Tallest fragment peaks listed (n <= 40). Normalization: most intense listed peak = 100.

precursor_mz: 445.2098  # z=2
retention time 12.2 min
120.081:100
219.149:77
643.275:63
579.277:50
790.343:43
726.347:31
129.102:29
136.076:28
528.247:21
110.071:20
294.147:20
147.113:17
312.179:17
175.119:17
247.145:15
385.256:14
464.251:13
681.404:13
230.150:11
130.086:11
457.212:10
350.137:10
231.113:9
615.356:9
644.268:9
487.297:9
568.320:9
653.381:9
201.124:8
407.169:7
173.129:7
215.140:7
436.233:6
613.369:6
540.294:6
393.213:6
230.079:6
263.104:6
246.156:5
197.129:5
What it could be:
1. VFDAYM(ox)K - 99%
PTMs: oxidation on M6; Chemical formula: C41H60N8O12S; Monoisotopic mass: 888.4051 Da; Error: -0.1 ppm; Intensity explained: 74%; Bond coverage: 6 of 6; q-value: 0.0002; Order not fixed by the main ion series: none
Assigned peaks:
147.113  y1
294.147  y2
457.212  y3
528.247  y4
643.275  y5
790.343  y6
247.145  b2
129.102  y1-H2O
130.086  y1-NH3
230.150  y2-CH4SO
393.213  y3-CH4SO
464.251  y4-CH4SO
579.277  y5-CH4SO
726.347  y6-CH4SO
219.149  a2
263.104  int(FD)
350.137  int(DAY)
120.081  Imm-F
136.076  Imm-Y

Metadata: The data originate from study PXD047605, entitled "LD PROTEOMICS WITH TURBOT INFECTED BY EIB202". The sample derives from Scophthalmus maximus. Experimental condition: material: liver lipid droplets; time: 48 hours post-injection; treatment: PBS injection (control). Proteins were cut into peptides with trypsin. Fragmentation was carried out by HCD, with Q Exactive HF as the instrument.